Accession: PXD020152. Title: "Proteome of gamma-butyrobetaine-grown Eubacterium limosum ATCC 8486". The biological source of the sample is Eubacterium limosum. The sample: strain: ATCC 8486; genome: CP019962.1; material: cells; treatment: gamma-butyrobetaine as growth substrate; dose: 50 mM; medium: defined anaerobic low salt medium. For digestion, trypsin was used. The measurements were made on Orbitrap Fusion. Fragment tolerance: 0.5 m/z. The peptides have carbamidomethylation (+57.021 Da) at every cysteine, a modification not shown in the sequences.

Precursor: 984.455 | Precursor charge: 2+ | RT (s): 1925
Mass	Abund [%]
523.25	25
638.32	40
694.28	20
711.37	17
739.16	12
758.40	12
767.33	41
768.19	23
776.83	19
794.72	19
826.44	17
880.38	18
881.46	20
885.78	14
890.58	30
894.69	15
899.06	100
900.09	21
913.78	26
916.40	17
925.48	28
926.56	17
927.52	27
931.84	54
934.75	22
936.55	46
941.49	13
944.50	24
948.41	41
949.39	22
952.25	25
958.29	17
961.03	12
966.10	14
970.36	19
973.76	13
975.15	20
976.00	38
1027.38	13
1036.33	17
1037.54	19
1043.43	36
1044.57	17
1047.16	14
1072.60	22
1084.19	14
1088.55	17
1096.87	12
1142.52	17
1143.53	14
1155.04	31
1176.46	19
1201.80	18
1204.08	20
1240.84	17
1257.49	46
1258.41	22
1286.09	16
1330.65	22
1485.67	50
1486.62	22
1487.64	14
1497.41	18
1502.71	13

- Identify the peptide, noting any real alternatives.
  GNPTIEVDVYLEDGSM(ox)GR
Posterior probability: 0.99
Next best: -

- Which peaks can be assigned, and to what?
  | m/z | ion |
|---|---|
| 523.25 | y5+ |
| 638.32 | y6+ |
| 694.28 | b7-NH3+ |
| 711.37 | b7+ |
| 767.33 | y7+ |
| 768.19 | y7+ iso1 |
| 826.44 | b8+ |
| 880.38 | y8+ |
| 899.06 | y16++ |
| 925.48 | b9+ |
| 926.56 | b9+ iso1 |
| 1043.43 | y9+ |
| 1044.57 | y9+ iso1 |
| 1088.55 | b10+ |
| 1142.52 | y10+ |
| 1143.53 | y10+ iso1 |
| 1257.49 | y11+ |
| 1258.41 | y11+ iso1 |
| 1330.65 | b12+ |
| 1485.67 | y13+ |
| 1486.62 | y13+ iso1 |
| 1502.71 | b14+ |

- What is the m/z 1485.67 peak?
  m/z 1485.67 is y13+: the last 13 residues (EVDVYLEDGSMGR), charge 1+.

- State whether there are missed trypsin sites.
  No missed sites.